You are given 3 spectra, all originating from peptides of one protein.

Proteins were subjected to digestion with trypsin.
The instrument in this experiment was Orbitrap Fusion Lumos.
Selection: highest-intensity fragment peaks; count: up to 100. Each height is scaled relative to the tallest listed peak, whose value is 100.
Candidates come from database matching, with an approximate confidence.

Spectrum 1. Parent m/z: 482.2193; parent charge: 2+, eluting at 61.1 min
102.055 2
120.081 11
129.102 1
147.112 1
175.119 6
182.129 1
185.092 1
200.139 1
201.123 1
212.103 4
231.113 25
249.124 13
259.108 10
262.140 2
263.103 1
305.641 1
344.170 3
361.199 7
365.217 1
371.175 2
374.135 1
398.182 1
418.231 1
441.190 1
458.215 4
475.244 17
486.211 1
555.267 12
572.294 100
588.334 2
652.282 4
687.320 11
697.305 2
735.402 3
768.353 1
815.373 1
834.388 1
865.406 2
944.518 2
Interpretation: EFDPNWR (almost certain)
Assigned peaks: {"572.29": "y4", "475.24": "y3", "249.12": "a2", "555.27": "y4-17", "120.08": "immonium F", "687.32": "y5", "259.11": "b2-18", "361.20": "y2", "175.12": "y1", "212.10": "internal PN", "458.22": "y3-17", "102.06": "a1", "374.14": "b3-18", "834.39": "y6", "398.18": "internal PNW", "263.10": "internal FD"}

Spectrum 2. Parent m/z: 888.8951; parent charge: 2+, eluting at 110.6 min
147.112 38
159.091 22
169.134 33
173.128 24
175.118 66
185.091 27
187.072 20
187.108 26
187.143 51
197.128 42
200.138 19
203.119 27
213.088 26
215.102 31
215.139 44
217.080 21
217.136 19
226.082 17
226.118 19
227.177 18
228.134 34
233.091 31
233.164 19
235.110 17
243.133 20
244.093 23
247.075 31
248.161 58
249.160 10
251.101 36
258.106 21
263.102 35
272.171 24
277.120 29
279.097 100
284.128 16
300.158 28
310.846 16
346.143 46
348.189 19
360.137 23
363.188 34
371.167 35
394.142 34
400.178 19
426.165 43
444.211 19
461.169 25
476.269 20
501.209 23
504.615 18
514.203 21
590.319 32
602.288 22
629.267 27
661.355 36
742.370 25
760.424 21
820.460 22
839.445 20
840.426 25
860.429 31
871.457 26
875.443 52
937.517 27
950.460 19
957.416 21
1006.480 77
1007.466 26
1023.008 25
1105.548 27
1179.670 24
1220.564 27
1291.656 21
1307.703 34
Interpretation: YDFMDVMDVANLDTK (almost certain)
Assigned peaks: {"279.10": "b2", "1006.48": "y9", "248.16": "y2", "875.44": "y8", "346.14": "internal MDV", "426.17": "b3", "147.11": "y1", "251.10": "a2", "661.36": "y6", "394.14": "internal DFM", "363.19": "y3", "590.32": "y5", "1105.55": "y10", "1220.56": "y11", "461.17": "internal DVMD", "602.29": "y11-17^2", "760.42": "y7", "476.27": "y4", "444.21": "internal NLDT"}

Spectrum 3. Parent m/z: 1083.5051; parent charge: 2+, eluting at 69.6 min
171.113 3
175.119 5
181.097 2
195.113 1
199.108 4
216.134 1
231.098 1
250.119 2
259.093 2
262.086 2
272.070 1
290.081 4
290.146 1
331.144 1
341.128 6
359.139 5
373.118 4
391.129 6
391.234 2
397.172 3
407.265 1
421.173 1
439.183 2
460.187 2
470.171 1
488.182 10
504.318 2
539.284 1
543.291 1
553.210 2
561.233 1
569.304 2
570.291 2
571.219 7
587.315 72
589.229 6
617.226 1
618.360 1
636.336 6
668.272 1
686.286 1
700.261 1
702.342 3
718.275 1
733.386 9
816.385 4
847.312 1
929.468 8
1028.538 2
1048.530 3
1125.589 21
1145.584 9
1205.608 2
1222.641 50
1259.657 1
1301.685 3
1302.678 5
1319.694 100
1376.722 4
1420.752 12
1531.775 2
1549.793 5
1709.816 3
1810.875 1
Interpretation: EEPTC(+57.02)ETPPPVLNDPTVDR (almost certain)
Assigned peaks: {"1319.69": "y12", "587.32": "y5", "1222.64": "y11", "1125.59": "y10", "1420.75": "y13", "488.18": "internal EPTC(+57.02)", "929.47": "y8", "636.34": "internal PPVLND", "391.13": "internal TC(+57.02)E", "341.13": "internal PTC(+57.02)-18", "589.23": "a5", "359.14": "internal PTC(+57.02)", "1549.79": "y14", "1302.68": "y12-17", "175.12": "y1", "199.11": "internal PT", "816.39": "y7", "373.12": "internal TC(+57.02)E-18", "290.08": "internal C(+57.02)E", "1709.82": "y15", "1301.69": "y12-18", "171.11": "internal PT-28", "702.34": "y6", "1205.61": "y11-17", "262.09": "internal TC(+57.02)", "569.30": "y5-18", "391.23": "internal PPPV", "1028.54": "y9", "1531.78": "y14-18", "570.29": "y5-17", "181.10": "internal PT-18", "259.09": "b2", "439.18": "b4-18", "504.32": "internal PPPVL", "231.10": "a2", "539.28": "internal PVLND", "686.29": "internal PTC(+57.02)ETP", "290.15": "y2", "272.07": "internal C(+57.02)E-18", "1810.88": "y16", "847.31": "b7", "195.11": "internal PP", "618.36": "internal PPPVLN", "617.23": "b5", "407.27": "internal PPVL"}

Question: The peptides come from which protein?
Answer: Uncharacterized protein (g.34836, A0A1B6EXP5, Cuerna arida).

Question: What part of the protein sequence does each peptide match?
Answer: YDFMDVMDVANLDTK (35-49), EFDPNWR (103-109), EEPTCETPPPVLNDPTVDR (156-174).

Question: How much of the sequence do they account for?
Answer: That is 41 of 214 residues, so 19%.